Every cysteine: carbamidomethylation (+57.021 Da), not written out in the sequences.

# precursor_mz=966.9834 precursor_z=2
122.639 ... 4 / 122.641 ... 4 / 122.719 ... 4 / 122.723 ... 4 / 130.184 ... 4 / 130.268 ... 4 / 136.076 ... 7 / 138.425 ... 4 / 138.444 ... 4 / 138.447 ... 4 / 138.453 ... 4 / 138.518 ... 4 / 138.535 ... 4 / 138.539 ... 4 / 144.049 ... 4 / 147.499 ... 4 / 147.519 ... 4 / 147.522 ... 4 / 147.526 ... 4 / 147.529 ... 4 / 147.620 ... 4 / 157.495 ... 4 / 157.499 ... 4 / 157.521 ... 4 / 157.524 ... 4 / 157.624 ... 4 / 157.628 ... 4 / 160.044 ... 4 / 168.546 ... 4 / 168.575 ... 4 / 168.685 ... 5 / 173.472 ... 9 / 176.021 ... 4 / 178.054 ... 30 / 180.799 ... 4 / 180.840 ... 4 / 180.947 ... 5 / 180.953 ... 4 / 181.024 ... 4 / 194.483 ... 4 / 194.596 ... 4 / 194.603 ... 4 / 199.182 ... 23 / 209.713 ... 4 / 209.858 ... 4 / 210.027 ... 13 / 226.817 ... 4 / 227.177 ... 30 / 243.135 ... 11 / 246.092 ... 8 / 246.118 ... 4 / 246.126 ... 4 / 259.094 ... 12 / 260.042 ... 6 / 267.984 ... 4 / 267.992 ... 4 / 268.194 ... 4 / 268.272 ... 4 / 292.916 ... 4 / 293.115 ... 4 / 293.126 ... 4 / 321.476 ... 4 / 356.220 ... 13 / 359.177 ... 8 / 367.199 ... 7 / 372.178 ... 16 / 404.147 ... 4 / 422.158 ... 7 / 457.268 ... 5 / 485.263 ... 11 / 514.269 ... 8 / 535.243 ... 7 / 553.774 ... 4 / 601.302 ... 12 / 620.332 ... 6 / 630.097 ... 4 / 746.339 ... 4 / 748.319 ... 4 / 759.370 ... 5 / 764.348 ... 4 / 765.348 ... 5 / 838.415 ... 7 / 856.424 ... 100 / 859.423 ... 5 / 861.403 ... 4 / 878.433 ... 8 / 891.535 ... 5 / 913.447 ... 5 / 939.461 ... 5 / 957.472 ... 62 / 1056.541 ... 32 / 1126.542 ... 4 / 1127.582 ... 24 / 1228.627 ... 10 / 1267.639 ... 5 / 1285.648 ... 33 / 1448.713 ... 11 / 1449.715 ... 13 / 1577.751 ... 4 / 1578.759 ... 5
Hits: {"ILEEYGTAVTPGTSFGYK": 0.99}
Chemical formula: C89H133N19O29; Calculated mass: 1931.9517 Da; Precursor mass error: +0.3 ppm; Intensity explained: 60%; From protein: Putative aspartate transaminase (KsCSTR_47660, A0A6G7GXV2); Residues: 344-361; Protein's organism: Kuenenia stuttgartiensis; Observed mass: 1931.952 Da; Stretches of unproven order: G12-T13, G16-K18
Matched peaks:
y3	367.199
y4	514.269
y5	601.302
y7	759.370
y8	856.424
y9	957.472
y10	1056.541
y11	1127.582
y12	1228.627
y13	1285.648
y14	1448.713
y15	1577.751
b2	227.177
b3	356.220
b4	485.263
y8-H2O	838.415
y9-H2O	939.461
y13-H2O	1267.639
b8-H2O	859.423
a2	199.182
a4	457.268
internal LE	243.135
internal EE	259.094
internal EY	293.115
internal LEE	372.178
internal EEY-H2O	404.147
internal EEY	422.158
internal LEEY	535.243
immonium Y	136.076
y14 M+1	1449.715
y15 M+1	1578.759

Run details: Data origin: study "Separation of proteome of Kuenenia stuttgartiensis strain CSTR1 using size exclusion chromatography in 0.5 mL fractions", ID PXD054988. The analysed material came from Candidatus Kuenenia stuttgartensis. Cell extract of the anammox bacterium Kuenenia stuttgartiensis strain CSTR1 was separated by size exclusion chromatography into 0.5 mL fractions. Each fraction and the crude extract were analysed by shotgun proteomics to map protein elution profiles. Conditions of this sample: run type: fraction series; strain: CSTR1; material: cell extract; extract: size exclusion fraction F4 (0.5 mL); fraction: F4. For digestion, trypsin was used. MS instrument: Orbitrap Fusion | fragmentation: HCD.